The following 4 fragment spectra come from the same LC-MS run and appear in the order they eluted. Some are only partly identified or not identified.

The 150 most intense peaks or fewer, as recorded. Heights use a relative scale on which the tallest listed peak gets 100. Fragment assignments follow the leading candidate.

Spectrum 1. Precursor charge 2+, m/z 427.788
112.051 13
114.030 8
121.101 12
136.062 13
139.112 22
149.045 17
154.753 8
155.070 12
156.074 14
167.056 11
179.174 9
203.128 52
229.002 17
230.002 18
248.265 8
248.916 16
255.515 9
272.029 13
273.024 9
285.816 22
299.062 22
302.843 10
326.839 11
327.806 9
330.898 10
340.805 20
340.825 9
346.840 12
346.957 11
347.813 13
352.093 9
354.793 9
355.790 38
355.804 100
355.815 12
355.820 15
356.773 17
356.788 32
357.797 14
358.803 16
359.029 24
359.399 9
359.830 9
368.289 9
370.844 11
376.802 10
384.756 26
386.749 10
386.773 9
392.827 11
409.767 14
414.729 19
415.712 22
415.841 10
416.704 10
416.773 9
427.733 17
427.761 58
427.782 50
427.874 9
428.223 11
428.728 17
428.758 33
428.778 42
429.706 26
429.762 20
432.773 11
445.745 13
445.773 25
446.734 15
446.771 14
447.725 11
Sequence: no peptide assigned

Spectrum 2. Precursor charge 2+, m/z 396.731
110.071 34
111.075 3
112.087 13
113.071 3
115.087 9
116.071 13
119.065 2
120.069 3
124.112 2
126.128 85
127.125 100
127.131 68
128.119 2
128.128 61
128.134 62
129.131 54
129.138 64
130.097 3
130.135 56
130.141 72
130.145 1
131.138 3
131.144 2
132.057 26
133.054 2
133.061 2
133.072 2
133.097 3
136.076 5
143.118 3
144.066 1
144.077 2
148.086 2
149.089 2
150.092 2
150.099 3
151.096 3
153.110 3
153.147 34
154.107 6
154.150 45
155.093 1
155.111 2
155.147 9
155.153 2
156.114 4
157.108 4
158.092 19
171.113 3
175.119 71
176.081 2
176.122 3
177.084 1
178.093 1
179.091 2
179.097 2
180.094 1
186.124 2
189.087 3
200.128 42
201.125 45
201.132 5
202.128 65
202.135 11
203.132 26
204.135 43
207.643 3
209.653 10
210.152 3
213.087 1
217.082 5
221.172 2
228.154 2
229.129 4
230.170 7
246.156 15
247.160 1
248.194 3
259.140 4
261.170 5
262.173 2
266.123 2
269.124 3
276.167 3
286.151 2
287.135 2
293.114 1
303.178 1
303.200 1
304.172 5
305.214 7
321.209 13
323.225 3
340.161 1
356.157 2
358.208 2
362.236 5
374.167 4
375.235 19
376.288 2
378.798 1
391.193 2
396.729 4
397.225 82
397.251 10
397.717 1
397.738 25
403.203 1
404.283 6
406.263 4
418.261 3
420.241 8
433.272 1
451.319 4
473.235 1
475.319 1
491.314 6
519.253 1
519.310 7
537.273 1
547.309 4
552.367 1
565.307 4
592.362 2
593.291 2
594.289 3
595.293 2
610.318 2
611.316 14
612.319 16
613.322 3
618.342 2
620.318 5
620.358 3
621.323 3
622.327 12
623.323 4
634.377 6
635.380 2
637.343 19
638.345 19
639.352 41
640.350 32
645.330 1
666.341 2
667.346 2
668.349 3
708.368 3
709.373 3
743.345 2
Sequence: unassigned

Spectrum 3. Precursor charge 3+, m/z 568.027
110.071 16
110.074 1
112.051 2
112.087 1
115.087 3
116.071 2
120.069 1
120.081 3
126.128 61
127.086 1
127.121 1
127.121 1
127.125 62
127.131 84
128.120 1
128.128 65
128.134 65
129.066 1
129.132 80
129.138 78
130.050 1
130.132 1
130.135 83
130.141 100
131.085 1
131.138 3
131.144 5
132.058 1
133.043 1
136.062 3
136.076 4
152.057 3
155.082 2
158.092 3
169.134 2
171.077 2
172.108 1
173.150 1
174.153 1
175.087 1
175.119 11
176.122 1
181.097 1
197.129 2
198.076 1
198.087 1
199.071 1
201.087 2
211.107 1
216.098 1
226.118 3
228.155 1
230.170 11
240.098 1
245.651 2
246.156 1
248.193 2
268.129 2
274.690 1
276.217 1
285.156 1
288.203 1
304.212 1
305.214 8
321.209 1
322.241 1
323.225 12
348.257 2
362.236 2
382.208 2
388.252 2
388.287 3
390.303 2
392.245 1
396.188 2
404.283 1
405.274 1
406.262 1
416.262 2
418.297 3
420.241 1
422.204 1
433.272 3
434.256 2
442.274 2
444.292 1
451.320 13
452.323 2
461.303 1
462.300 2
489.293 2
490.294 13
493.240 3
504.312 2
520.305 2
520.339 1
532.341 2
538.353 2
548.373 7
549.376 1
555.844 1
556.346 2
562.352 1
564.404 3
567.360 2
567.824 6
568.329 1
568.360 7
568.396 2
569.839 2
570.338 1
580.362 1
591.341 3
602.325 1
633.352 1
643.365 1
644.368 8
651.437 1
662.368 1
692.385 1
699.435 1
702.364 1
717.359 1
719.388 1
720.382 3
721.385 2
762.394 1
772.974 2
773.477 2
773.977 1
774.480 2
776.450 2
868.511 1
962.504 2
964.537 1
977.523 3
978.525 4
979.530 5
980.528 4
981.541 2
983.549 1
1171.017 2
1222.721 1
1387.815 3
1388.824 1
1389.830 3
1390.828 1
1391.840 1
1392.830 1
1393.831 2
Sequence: unidentified

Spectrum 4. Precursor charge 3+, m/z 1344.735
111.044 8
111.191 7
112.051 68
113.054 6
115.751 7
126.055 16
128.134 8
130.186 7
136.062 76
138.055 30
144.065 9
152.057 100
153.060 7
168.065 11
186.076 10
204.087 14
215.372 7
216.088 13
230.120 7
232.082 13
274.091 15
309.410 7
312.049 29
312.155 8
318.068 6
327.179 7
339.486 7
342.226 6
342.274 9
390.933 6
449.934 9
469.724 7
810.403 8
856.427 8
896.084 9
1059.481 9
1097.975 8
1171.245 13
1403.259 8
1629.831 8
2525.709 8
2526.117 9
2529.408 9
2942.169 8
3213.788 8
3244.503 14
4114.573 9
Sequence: none found

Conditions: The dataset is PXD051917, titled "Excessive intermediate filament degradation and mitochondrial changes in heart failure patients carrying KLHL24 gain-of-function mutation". In terms of species, the sample is from Homo sapiens. Digestion enzyme: trypsin. Fragment spectra were generated by HCD and measured on Orbitrap Exploris 480.